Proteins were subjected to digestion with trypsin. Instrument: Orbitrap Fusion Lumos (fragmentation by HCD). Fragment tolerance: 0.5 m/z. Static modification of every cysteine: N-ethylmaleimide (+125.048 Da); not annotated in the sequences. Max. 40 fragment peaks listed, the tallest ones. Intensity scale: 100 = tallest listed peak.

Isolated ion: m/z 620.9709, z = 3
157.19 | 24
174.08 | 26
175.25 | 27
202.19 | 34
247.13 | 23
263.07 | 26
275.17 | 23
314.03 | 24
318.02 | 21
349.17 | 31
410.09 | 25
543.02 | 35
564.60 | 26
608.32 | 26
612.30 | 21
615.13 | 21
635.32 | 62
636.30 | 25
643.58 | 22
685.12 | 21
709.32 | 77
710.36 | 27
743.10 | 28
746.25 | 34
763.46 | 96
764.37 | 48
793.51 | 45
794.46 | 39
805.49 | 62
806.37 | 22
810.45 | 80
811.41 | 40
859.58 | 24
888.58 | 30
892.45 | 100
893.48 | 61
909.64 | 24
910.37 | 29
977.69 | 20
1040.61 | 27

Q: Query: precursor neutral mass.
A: By the relation M = (m/z − 1.00728) × 3, M is 1859.891 Da.

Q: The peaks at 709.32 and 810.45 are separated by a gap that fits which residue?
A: Gap 101.13: threonine (T), residue mass 101.05.

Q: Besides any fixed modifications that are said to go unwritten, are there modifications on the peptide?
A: Yes, the following: oxidation on M7.

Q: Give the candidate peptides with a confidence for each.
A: KDWLFDM[+15.9949]VTTWFGAK, probability 0.99

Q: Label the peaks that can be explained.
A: y3 = 275.17, y5 = 608.32, y6 = 709.32, y7 = 810.45, b6 = 805.49, p-H2O^3 = 615.13, y6 isotope = 710.36, b6 isotope = 806.37, y7 isotope = 811.41

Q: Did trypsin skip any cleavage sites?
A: 1; cleavage was missed after K1.

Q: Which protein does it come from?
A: Small subunit processome component 20 homolog (UTP20, O75691, Homo sapiens), residues 2362 to 2376.

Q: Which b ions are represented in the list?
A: b6.

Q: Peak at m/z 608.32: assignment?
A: The peak at m/z 608.32 belongs to y5, i.e. the last 5 residues (WFGAK), charge 1+.